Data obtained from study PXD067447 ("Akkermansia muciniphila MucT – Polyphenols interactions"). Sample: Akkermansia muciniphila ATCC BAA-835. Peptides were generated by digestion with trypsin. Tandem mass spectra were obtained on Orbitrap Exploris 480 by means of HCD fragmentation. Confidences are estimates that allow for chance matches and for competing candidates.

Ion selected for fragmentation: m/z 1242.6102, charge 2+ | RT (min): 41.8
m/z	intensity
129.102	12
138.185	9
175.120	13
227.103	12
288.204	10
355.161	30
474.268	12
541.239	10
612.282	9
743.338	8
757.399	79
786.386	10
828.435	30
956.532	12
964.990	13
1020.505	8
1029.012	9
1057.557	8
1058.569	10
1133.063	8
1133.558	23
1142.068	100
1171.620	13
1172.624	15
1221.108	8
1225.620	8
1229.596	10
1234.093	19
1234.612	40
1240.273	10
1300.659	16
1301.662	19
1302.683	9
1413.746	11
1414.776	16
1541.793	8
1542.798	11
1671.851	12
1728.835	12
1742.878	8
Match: TTPEQWAEQLENTKAPWGEIR
Match confidence: 99%
Next best: -
Mods: none
Elemental formula: C110H166N30O36
Theoretical neutral mass: 2483.2081 Da
Explained intensity: 49%
Backbone bonds with an ion: 11 of 20
Source protein: Peptidase M60 domain-containing protein (Amuc_1514, B2ULE8)
Taxon: Akkermansia muciniphila
Measured neutral mass: 2483.206 Da
Peak identities:
129.102	12	?
138.185	9	?
175.120	13	y1
227.103	12	?
288.204	10	y2
355.161	30	int(PEQ)
474.268	12	y4
541.239	10	int(PEQW)
612.282	9	int(PEQWA)
743.338	8	b6
757.399	79	y6
786.386	10	?
828.435	30	y7
956.532	12	y8
964.990	13	?
1020.505	8	?
1029.012	9	?
1057.557	8	?
1058.569	10	?
1133.063	8	y19-17^2+
1133.558	23	?
1142.068	100	?
1171.620	13	y10
1172.624	15	y10 isotope
1221.108	8	?
1225.620	8	?
1229.596	10	?
1234.093	19	precursor-17^2+
1234.612	40	?
1240.273	10	?
1300.659	16	y11
1301.662	19	y11 isotope
1302.683	9	?
1413.746	11	y12
1414.776	16	?
1541.793	8	y13
1542.798	11	y13 isotope
1671.851	12	?
1728.835	12	?
1742.878	8	?